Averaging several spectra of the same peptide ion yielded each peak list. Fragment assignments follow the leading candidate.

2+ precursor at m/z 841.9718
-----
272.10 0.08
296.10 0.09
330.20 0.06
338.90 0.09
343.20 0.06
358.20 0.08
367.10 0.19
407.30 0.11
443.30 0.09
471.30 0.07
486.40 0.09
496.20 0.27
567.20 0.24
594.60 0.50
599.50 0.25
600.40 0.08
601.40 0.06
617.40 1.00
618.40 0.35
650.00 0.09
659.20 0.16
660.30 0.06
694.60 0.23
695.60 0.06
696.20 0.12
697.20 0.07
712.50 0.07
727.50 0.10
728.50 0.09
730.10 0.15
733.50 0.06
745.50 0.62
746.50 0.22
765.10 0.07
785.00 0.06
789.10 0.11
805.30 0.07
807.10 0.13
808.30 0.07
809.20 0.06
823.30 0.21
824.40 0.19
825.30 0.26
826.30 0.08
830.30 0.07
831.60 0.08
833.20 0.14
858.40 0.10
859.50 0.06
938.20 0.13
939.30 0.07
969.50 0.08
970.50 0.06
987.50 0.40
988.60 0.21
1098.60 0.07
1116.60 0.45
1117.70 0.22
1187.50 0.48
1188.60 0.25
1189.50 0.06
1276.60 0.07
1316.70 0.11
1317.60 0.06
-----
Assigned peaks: y3 +FLK = 407.30, y5 +PL = 617.40, y6 +K = 745.50, y7 +L = 858.40, y8 +E = 987.50, y9 +E = 1116.60, y10 +A = 1187.50, y10^2+ = 594.60, y11 +E = 1316.70, y12^2+ +A = 694.60, y13^2+ +A = 730.10, b3 +Q(pyro)LA = 296.10, b4 +A = 367.10, b5 +E = 496.20, b6 +A = 567.20, b7 +E = 696.20, b8 +E = 825.30, b12 = 1276.60, y6-H2O = 727.50, y8-H2O = 969.50, y9-H2O = 1098.60, y11-H2O^2+ = 650.00, p-H2O^2+ = 833.20, y5 iso1 = 618.40, y6 iso1 = 746.50, b8 iso1 = 826.30, y7 iso1 = 859.50, y8 iso1 = 988.60, y9 iso1 = 1117.70, y10 iso1 = 1188.60, y11 iso1 = 1317.60
What it could be:
#1 Q(pyro)LAAEAEELKPLFLK (99%)
PTMs: cyclisation to pyroglutamate on Q1 | Elemental formula: C79H127N17O23 | Calculated monoisotopic mass: 1681.9291 Da | Intensity explained: 71% | Protein: Sterol O-acyltransferase 1 (Soat1, O70536) | Residues: 48-62 | Protein's organism: Rattus norvegicus

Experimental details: The sample comes from Rattus norvegicus. The fragments were produced by CID. Expect fragment mass errors of up to 0.5 m/z.